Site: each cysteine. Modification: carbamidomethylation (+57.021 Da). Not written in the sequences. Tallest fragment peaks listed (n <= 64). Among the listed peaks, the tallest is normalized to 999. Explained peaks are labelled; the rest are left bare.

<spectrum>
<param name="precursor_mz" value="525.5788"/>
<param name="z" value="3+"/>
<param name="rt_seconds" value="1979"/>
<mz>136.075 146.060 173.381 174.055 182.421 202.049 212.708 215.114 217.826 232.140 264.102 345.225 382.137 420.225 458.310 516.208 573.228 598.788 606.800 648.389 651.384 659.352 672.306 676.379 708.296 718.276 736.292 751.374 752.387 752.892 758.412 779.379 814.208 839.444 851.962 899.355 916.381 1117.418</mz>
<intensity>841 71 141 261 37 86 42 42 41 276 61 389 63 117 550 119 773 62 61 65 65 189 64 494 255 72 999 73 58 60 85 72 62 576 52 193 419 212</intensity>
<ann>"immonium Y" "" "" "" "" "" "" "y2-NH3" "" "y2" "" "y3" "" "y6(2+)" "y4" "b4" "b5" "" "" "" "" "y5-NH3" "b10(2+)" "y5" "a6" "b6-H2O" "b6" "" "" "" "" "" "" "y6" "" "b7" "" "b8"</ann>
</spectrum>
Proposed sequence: RDEDGYYW[Dioxidation]LLGR (confidence 0.90)
Modified residues: dioxidation on W8 | Precursor error: -1.0 ppm | Backbone bonds with an ion: 7 of 11 | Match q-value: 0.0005 | Order not fixed by the main ion series: R1-D4, G11-R12

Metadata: The origin of the sample is Ferrimicrobium acidiphilum DSM 19497. The sample: strain: DSM 19497; material: cells. The proteins underwent trypsin digestion. Spectra were acquired by HCD fragmentation; the instrument was Orbitrap Fusion.